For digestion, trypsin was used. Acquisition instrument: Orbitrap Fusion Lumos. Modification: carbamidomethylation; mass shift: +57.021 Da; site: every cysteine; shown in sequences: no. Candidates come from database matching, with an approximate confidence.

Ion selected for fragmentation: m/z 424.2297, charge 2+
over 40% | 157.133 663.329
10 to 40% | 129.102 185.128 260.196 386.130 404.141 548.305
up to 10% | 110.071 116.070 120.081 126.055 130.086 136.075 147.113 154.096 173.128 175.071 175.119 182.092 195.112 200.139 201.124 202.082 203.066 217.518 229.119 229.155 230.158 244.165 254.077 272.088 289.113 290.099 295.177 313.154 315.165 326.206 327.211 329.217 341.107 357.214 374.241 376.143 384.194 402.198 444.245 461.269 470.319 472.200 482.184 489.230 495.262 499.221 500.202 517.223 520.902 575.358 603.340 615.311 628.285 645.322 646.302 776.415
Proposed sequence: AIDSSNLK
Chance of being right: 99%
Other contenders: none
Modified residues: none
Monoisotopic mass: 846.4447 Da
Mass error: +0.2 ppm
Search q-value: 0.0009
Precursor neutral mass: 846.445 Da
Order not fixed by the main ion series: none
Assigned peaks: 157.13 a(2)+, 663.33 y(6)+, 548.31 y(5)+, 185.13 b(2)+, 404.14 int(DSSN), 260.20 y(2)+, 129.10 y(1)-H2O+, 461.27 y(4)+, 203.07 int(DS), 147.11 y(1)+, 645.32 y(6)-H2O+, 272.09 int(DSS-H2O), 646.30 y(6)-NH3+, 357.21 y(3)-NH3+, 374.24 y(3)+, 130.09 y(1)-NH3+, 202.08 int(SN), 776.42 y(7)+, 229.12 int(ID), 444.25 y(4)-NH3+, 175.07 int(SS), 289.11 int(SSN), 201.12 int(ID-CO), 315.17 int(SNL), 290.10 int(DSS), 402.20 int(SSNL)